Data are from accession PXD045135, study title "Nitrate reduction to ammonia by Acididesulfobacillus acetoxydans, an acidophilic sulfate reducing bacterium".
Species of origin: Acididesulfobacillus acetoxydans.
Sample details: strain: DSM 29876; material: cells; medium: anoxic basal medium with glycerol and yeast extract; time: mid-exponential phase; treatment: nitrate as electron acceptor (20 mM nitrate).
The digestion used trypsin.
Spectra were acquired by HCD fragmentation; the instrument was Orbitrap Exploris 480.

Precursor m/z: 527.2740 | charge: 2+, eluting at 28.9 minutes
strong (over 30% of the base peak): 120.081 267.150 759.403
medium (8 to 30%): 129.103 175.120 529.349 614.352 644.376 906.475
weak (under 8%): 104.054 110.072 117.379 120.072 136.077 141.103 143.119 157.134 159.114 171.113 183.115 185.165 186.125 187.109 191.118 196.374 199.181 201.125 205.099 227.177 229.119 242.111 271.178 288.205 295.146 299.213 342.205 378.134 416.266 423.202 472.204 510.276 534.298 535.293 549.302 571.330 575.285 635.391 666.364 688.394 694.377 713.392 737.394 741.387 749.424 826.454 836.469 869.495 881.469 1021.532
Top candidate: FFDDLQIR (99%)
Mods: none; Formula: C49H72N12O14; Calculated mass: 1052.5291 Da; Precursor mass error: +4.1 ppm; Intensity explained: 73%; Cleavages seen: 7 of 7; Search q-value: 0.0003; From protein: Glycerol operon regulatory protein (DEACI_0108, A0A8S0Y1H7); Location: 77-84; Protein's organism: Acididesulfobacillus acetoxydans; Neutral mass: 1052.533 Da; Order taken from the database: none
Fragment annotation:
Imm-F: 120.081
y1: 175.120
int DL-CO: 201.125
int DL: 229.119
a2: 267.150
y2-NH3: 271.178
y2: 288.205
b2: 295.146
int FDD: 378.134
y3: 416.266
int DDLQ: 472.204
y4: 529.349
y5: 644.376
y6-H2O: 741.387
y6: 759.403
y7: 906.475